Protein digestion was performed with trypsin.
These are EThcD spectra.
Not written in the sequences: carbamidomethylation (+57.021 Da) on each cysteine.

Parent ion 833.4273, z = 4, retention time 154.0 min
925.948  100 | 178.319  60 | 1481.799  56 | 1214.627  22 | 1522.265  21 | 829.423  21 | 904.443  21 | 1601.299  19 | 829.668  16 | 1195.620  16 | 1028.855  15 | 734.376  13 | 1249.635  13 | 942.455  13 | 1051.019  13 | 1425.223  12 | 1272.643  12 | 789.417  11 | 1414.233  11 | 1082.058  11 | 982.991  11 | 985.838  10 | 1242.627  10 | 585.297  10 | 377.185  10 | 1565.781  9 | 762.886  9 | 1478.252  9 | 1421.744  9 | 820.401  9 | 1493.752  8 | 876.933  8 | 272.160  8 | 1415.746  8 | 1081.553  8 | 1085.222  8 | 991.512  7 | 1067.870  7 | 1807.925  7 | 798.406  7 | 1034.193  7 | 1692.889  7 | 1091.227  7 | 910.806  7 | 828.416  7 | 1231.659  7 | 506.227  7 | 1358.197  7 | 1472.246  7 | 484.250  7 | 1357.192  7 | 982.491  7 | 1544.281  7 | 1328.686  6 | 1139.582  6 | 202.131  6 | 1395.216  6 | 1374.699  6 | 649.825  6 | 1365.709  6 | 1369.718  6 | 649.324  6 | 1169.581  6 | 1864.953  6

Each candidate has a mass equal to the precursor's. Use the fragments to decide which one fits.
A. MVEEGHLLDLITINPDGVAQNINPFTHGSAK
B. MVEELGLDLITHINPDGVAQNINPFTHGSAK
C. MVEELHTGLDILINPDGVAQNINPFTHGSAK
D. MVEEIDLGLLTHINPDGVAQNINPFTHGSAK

It's B: MVEELGLDLITHINPDGVAQNINPFTHGSAK.

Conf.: 0.98
Fragment assignments: 876.93 = y17++ | 1421.74 = y27++ | 1034.19 = y29+++ | 202.13 = z2 | 828.42 = z8 | 942.46 = z9 | 1169.58 = z11 | 585.30 = z11++ | 649.32 = z12++ | 734.38 = z14++ | 762.89 = z15++ | 820.40 = z16++ | 925.95 = z18++ | 982.49 = z19++ | 1051.02 = z20++ | 1328.69 = z25++ | 1357.19 = z26++ | 1478.25 = z28++ | 985.84 = z28+++ | 1028.86 = z29+++ | 1214.63 = b11 | 377.19 = c3 | 506.23 = c4 | 789.42 = c7 | 904.44 = c8 | 1231.66 = c11 | 1481.80 = c13 | 1692.89 = c15 | 1807.93 = c16 | 1864.95 = c17 | 1082.06 = c20++ | 1195.62 = c22++ | 1374.70 = c25++ | 1425.22 = c26++ | 1493.75 = c27++ | 1522.27 = c28++ | 1565.78 = c29++ | 1601.30 = c30++ | 1067.87 = c30+++ | 484.25 = z5+H | 829.42 = z8+H | 649.83 = z12++ 13C | 982.99 = z19++ 13C